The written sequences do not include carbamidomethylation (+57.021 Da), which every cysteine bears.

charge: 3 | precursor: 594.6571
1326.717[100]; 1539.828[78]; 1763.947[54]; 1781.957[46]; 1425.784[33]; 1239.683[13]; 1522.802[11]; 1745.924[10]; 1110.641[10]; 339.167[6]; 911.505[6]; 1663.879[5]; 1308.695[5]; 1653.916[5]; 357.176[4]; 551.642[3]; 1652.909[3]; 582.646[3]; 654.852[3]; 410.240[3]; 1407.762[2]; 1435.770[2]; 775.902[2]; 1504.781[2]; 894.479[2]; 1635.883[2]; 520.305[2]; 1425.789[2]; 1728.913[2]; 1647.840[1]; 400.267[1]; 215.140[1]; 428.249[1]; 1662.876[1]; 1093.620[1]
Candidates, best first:
* ELNVSEAKPREEKPR 99%
Modifications: none | Calculated monoisotopic mass: 1780.9432 Da | Bond coverage: 9 of 14 | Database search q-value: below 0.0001 | Neutral mass: 1780.949 Da | Stretches of unproven order: P9-E12, K13-R15
Fragment matches:
400.27	y3
911.51	y7
520.31	y8²⁺
1110.64	y9
1239.68	y10
1326.72	y11
1425.78	y12
1539.83	y13
1652.91	y14
551.64	y14³⁺
357.18	b3
894.48	y7-NH3
1093.62	y9-NH3
1308.70	y11-H2O
654.85	y11-H2O²⁺
1407.76	y12-H2O
1522.80	y13-NH3
1635.88	y14-NH3
339.17	b3-H2O
215.14	a2
1781.96	precursor
1653.92	y14 13C

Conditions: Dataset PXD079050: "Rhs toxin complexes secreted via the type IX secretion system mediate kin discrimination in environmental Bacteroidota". Origin (species): Chryseobacterium nematophagum. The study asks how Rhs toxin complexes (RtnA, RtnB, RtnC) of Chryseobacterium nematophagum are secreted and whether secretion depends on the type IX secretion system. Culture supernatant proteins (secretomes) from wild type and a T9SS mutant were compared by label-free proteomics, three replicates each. Experimental condition: material: culture supernatant (secreted proteins); time: overnight culture; extract: TCA precipitation. Digestion: trypsin. MS instrument: timsTOF HT.